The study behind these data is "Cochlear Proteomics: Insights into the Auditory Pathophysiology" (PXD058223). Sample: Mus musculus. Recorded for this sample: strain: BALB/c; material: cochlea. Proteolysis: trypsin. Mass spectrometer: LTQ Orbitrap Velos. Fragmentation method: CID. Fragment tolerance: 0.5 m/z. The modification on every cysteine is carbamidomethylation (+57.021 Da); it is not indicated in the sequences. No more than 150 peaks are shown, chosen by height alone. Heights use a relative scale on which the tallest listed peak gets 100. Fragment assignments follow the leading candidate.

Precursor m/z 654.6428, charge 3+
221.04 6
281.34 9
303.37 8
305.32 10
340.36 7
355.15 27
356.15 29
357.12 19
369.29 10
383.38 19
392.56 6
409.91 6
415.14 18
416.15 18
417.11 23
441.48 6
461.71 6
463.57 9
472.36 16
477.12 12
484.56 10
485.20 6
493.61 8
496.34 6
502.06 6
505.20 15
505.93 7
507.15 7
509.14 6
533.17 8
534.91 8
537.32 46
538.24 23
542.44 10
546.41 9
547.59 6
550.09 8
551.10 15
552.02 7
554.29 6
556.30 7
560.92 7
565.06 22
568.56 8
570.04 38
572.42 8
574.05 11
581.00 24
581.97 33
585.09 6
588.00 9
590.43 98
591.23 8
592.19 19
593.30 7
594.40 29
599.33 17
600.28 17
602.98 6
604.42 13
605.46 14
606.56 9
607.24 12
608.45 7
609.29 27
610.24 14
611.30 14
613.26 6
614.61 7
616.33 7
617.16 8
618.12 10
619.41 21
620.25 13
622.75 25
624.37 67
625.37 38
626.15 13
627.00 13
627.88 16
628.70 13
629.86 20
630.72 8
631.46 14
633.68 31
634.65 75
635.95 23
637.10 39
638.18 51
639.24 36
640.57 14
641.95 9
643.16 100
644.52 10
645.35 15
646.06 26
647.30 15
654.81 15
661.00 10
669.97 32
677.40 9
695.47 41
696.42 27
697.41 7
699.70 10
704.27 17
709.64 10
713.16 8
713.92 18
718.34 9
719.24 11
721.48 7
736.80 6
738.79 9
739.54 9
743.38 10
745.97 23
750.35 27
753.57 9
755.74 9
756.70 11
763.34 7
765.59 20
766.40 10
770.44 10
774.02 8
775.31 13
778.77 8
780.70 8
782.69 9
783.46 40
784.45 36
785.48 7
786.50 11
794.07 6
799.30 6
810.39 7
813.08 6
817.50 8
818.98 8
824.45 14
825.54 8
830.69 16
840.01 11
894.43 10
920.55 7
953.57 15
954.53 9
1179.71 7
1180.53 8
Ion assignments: 303.37 y2, 537.32 y4, 624.37 y5, 695.47 y6, 824.45 y7, 953.57 y8, 1179.71 y10, 590.43 y10^2, 633.68 y11^2, 745.97 y13^2, 810.39 y14^2, 472.36 b4, 609.29 b5, 305.32 b5^2, 783.46 b7, 505.20 b9^2, 570.04 b10^2, 634.65 b11^2, 669.97 b12^2, 830.69 b15^2, 677.40 y12^2 or y6-H2O, 894.43 b16^2 or y16-H2O^2, 610.24 b5 iso1, 825.54 y7 iso1, 954.53 y8 iso1
Peptide candidates:
#1 RVSEHSSPEEEASPHQR: 99%
Modified residues: none
Error: +4.0 ppm
Matched intensity: 28%
Bond coverage: 11 of 16
From protein: Protein phosphatase 1 regulatory subunit 1B (Ppp1r1b, Q60829)
Organism: Mus musculus
Order not fixed by the main ion series: R1-S3, P8-E9, P14-H15, Q16-R17